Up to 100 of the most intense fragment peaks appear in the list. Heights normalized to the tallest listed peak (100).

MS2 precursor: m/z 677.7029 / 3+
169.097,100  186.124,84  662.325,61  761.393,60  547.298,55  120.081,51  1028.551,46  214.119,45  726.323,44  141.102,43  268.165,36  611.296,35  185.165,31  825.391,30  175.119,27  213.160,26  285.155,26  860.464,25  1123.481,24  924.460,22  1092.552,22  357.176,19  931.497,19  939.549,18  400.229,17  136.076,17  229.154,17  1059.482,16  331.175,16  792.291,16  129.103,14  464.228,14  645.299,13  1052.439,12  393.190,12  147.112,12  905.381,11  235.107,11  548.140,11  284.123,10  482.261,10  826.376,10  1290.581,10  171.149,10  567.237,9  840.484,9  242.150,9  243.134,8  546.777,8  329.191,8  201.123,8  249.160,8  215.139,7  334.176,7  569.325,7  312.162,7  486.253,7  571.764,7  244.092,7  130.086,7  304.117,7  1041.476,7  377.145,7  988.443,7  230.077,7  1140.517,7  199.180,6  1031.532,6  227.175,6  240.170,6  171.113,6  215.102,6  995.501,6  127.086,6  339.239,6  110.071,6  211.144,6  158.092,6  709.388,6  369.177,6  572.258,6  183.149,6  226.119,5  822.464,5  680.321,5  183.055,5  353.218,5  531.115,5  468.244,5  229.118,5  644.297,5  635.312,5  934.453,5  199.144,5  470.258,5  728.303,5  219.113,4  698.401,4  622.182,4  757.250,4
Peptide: VILQDLTGVPAVVDFAAM(ox)R
Match probability: 99%
Runners-up: none
Calculated mass: 2030.0870 Da
Precursor mass error: -0.1 ppm
Matched intensity: 47%
Cleavages seen: 12 of 18
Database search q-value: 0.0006
Observed mass: 2030.087 Da
Order taken from the database: V1-I2, L3-D5, L6-G8, A17-M18
Peak labels: 175.119: y1 | 393.190: y3 | 464.228: y4 | 611.296: y5 | 726.323: y6 | 825.391: y7 | 924.460: y8 | 995.501: y9 | 1092.552: y10 | 546.777: y10(2+) | 213.160: b2 | 569.325: b5 | 840.484: b8 | 939.549: b9 | 158.092: y1-NH3 | 329.191: y3-CH4SO | 400.229: y4-CH4SO | 547.298: y5-CH4SO | 662.325: y6-CH4SO | 761.393: y7-CH4SO | 860.464: y8-CH4SO | 931.497: y9-CH4SO | 1028.551: y10-CH4SO | 822.464: b8-H2O | 185.165: a2 | 268.165: int. VPA | 357.176: int. LQD | 470.258: int. ILQD | 482.261: int. PAVVD | 120.081: immonium F

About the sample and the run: Species in the dataset: Spodoptera frugiperda and Trichoplusia ni. Experimental condition: strain: Sf21; material: cells; extract: tryptic peptides, high pH reversed-phase prefractionated; method: MaxQuant Andromeda peak list, HCD FTMS. Proteolytic enzyme: trypsin. Fragments with a clear isotope pattern were recalculated as singly charged ions.